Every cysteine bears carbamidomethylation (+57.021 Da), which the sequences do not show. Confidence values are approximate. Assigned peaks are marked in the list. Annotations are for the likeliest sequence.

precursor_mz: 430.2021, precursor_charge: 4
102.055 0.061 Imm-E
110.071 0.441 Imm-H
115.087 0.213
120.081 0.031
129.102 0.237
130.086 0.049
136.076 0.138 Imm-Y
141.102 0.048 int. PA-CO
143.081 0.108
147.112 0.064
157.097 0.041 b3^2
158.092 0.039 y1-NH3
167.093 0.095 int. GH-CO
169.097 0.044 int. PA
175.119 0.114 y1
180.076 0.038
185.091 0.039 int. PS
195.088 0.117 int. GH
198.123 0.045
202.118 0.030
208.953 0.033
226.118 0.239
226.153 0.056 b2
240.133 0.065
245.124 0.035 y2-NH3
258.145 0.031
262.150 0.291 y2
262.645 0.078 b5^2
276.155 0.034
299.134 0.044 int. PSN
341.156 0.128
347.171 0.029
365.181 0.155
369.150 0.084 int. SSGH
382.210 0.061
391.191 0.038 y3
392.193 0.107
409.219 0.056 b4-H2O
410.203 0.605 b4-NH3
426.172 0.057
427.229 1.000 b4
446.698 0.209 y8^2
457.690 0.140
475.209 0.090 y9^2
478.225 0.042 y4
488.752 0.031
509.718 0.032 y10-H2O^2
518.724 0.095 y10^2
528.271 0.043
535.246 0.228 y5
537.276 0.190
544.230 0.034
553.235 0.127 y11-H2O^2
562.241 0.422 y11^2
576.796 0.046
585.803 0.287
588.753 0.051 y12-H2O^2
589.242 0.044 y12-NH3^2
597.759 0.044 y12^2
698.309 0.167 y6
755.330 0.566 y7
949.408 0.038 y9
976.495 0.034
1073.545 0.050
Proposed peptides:
1) KPSNPASSGHGYGSESR [99%]
Mods: none | Elemental formula: C70H108N24O27 | Mass error: -1.3 ppm | Matched intensity: 68% | Backbone bonds with an ion: 15 of 16 | Order not shown by the fragments: K1-P2

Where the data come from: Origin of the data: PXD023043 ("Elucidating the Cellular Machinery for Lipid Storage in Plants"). The sample analysed here came from Nicotiana benthamiana. Sample details: material: leaf GFP affinity capture eluate; extract: GFP-Trap pull-down, in-gel trypsin digest. Enzyme: trypsin. Tandem mass spectra were obtained on Q Exactive.